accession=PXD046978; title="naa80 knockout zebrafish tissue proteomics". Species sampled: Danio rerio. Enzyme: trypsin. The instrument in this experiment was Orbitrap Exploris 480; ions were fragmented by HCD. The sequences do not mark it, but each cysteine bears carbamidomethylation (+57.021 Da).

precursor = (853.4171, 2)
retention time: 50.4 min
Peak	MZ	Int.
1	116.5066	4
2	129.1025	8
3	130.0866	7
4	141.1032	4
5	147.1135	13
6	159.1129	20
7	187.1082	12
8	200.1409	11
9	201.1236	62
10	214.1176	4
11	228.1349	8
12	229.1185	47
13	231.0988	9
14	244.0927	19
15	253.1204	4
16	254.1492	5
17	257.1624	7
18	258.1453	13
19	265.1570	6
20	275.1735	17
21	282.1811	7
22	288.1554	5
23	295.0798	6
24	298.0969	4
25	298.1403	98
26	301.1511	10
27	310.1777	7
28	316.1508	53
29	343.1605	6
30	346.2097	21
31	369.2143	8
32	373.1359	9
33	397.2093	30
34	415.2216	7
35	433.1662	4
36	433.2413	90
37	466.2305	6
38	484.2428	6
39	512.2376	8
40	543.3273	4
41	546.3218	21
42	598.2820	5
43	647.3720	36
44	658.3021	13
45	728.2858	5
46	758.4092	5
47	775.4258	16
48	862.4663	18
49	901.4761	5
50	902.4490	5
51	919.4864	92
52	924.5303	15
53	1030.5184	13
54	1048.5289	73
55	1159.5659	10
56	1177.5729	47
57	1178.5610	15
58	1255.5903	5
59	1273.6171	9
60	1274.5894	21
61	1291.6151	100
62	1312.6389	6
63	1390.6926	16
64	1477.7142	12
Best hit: DLSVNEEGSQTISAQK (near certain, 99%)
Elemental formula: C69H116N20O30
Theoretical neutral mass: 1704.8166 Da
Bond coverage: 14 of 15
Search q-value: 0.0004
From protein: Elastase 3 like isoform X1 (ela3l, A0A8M9QDY3)
Neutral mass: 1704.820 Da
Termini: one end was not made by the enzyme
Stretches of unproven order: D1-L2
Labelled peaks: 129.1025 -> y1-18; 130.0866 -> y1-17; 147.1135 -> y1; 159.1129 -> int(SV-28); 187.1082 -> int(SV); 201.1236 -> a2; 214.1176 -> int(VN); 229.1185 -> b2; 244.0927 -> int(NE); 257.1624 -> y2-18; 258.1453 -> y2-17; 275.1735 -> y2; 288.1554 -> a3; 298.1403 -> b3-18; 301.1511 -> int(SVN); 316.1508 -> b3; 343.1605 -> int(VNE); 346.2097 -> y3; 373.1359 -> int(NEE); 397.2093 -> b4-18; 415.2216 -> b4; 433.2413 -> y4; 512.2376 -> b5-17; 546.3218 -> y5; 647.3720 -> y6; 658.3021 -> b6; 758.4092 -> y7-17; 775.4258 -> y7; 862.4663 -> y8; 901.4761 -> y9-18; 902.4490 -> y9-17; 919.4864 -> y9; 1030.5184 -> y10-18; 1048.5289 -> y10; 1159.5659 -> y11-18; 1177.5729 -> y11; 1255.5903 -> b12-18; 1273.6171 -> y12-18; 1274.5894 -> y12-17; 1291.6151 -> y12; 1390.6926 -> y13; 1477.7142 -> y14